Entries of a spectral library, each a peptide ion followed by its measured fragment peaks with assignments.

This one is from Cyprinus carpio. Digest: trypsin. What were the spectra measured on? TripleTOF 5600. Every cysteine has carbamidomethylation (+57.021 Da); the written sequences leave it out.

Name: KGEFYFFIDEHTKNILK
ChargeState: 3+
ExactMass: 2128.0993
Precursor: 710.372
masses: [110.069, 120.080, 121.088, 129.102, 136.077, 147.109, 190.054, 195.129, 239.110, 240.096, 249.093, 260.197, 283.146, 286.146, 358.170, 367.258, 397.185, 461.183, 478.255, 487.322, 502.258, 527.236, 546.214, 606.301, 610.307, 625.307, 652.316, 698.419, 707.404, 716.441, 721.344, 730.391, 745.373, 750.377, 834.450, 852.457, 863.435, 879.446, 919.438, 939.459, 951.487, 999.502, 1001.005, 1015.595, 1036.546, 1097.594, 1098.521, 1111.627, 1147.510, 1147.564, 1210.689, 1212.680, 1217.600, 1230.665, 1232.682, 1276.615, 1296.574, 1322.713, 1357.754, 1408.652, 1796.938]
heights: [2517, 2385, 2385, 7290, 6099, 3579, 4905, 2385, 4771, 2517, 2385, 4905, 3579, 3711, 3579, 2385, 3584, 3579, 2517, 3579, 2517, 3711, 3579, 3579, 3711, 4771, 2744, 3579, 4771, 4771, 10000, 3579, 3711, 3579, 3071, 3579, 2517, 3579, 6235, 2517, 4771, 3506, 3579, 4905, 3579, 4905, 3579, 2385, 2385, 3711, 3853, 2385, 2462, 5962, 2517, 2385, 2385, 2385, 2385, 2385, 1268]
annotation: ["immonium H", "immonium F", null, "y1-H2O", "immonium Y", null, null, null, null, null, null, "y2", null, null, null, null, null, null, null, "y4", null, null, null, null, null, "b5", null, null, null, null, null, null, null, null, "y13 2+", null, null, null, "b7", null, null, null, "y16 2+", null, null, "y9", null, null, null, "b9", "y10", null, null, null, null, null, null, null, "y11", null, "y14-H2O"]
Confidence: 99%